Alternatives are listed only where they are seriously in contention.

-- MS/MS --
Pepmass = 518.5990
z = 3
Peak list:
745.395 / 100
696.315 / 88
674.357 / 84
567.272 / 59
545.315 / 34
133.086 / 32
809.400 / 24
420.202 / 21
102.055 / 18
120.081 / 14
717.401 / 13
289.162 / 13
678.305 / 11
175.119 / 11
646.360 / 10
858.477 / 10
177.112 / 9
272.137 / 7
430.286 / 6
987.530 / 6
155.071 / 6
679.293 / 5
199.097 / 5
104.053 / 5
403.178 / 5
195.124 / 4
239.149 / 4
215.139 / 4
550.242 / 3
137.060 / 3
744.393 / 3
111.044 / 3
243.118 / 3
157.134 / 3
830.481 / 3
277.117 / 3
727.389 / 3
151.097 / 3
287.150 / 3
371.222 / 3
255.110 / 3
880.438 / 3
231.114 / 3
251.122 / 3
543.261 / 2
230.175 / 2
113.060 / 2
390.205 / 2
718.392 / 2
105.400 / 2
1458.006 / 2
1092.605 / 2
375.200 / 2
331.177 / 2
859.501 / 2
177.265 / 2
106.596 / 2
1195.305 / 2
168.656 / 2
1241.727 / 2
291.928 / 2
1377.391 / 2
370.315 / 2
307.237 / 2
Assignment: [TMT6plex]-SLDEAIEFMNR
Confidence: secure, 99%
Lower-ranked matches: nothing close
Monoisotopic mass: 1552.7758 Da; Error: -0.4 ppm; Intensity explained: 81%; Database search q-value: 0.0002; Organism: Mus musculus; Precursor neutral mass: 1552.775 Da; Residues the ladder does not order: S1-L2
Peak assignments: immonium E at 102.055; immonium M at 104.053; immonium F at 120.081; y1 at 175.119; y2-NH3 at 272.137; internal EF at 277.117; y2 at 289.162; internal IEF at 390.205; y3-NH3 at 403.178; y3 at 420.202; b2 at 430.286; b3 at 545.315; y4-NH3 at 550.242; y4 at 567.272; a4 at 646.360; b4 at 674.357; y5-H2O at 678.305; y5-NH3 at 679.293; y5 at 696.315; a5 at 717.401; b5-H2O at 727.389; b5 at 745.395; y6 at 809.400; a6 at 830.481; b6 at 858.477; y7 at 880.438; b7 at 987.530

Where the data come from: Derived from Mus musculus. Sample details: material: brain myelin; mixed conditions: wild type and FA2H knockout at 6, 13 and 17 months. The digest was prepared with trypsin. Recorded on LTQ Orbitrap Velos. Processing: isotope clusters collapsed and converted to charge 1; other peaks left as measured.